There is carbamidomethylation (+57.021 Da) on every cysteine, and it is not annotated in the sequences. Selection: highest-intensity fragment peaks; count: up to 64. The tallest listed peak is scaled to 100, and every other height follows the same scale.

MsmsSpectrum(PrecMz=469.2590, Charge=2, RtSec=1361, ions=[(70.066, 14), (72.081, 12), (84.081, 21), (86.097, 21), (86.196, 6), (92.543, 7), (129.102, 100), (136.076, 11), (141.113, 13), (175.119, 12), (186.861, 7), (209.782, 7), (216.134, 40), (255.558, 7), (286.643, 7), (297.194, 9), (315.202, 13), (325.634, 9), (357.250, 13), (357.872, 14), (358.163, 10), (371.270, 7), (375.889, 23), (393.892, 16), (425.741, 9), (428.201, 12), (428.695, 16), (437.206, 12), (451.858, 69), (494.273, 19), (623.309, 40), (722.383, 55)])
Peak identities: y1 +R 175.119; y4 +TAF 494.273; y5 +E 623.309; y6 +V 722.383; y7++ +K 425.741; b2 +SK 216.134; b3 +V 315.202; b3-H2O 297.194; V immonium 72.081; K-NH3 immonium 84.081
Leading candidate: SKVETAFR
Match confidence: secure
Calculated mass: 936.5029 Da
Error: +0.6 ppm
Intensity explained: 37%
Bonds covered: 5 of 7
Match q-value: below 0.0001
Protein: Glucokinase (BATR1942_10740, A0ABN3ZAU9)
Protein positions: 273-280

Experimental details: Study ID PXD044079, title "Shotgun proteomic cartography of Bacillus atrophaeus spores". Source organism: Bacillus atrophaeus ATCC 9372. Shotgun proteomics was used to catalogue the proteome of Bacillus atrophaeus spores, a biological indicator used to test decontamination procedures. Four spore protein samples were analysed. The sample: strain: ATCC 9372; material: spores; extract: SDS-PAGE single band, trypsin digest. Proteolytic enzyme: trypsin. Spectra were acquired on Q Exactive HF.